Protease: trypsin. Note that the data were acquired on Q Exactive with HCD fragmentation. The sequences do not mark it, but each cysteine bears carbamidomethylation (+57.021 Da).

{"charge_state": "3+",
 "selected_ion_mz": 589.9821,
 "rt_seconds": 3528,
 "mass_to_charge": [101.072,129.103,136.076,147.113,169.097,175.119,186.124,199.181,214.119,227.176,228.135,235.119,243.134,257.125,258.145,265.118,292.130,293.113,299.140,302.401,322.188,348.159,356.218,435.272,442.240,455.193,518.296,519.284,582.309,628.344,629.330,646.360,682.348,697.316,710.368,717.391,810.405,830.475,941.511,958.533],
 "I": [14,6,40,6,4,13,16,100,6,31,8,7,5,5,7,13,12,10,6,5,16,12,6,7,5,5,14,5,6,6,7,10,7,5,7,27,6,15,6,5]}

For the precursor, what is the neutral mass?
First m/z − 1.00728, then × 3: 1766.924 Da.

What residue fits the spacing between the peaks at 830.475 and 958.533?
For a gap of 128.058, the match is glutamine (Q), with residue mass 128.059.

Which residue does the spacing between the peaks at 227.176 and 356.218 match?
That is a gap of 129.042, so it matches glutamate (E) (residue mass 129.043).

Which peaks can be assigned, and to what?
147.113 [y1], 518.296 [y3], 717.391 [y5], 830.475 [y6], 958.533 [y7], 227.176 [b2], 356.218 [b3], 519.284 [b4], 682.348 [b5], 810.405 [b6], 129.103 [y1-H2O], 258.145 [y2-H2O], 628.344 [y4-H2O], 629.330 [y4-NH3], 941.511 [y7-NH3], 199.181 [a2], 243.134 [IE internal], 257.125 [QQ internal], 265.118 [EY-CO internal], 292.130 [YQ internal], 293.113 [EY internal], 442.240 [AQK(gg) internal], 455.193 [YYQ internal], 101.072 [Imm-Q], 136.076 [Imm-Y]

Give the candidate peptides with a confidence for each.
LIEYYQQLAQK(gg)EK
Estimated probability: 0.99

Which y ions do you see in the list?
y1, y3, y5, y6 and y7.

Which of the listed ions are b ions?
b2, b3, b4, b5 and b6.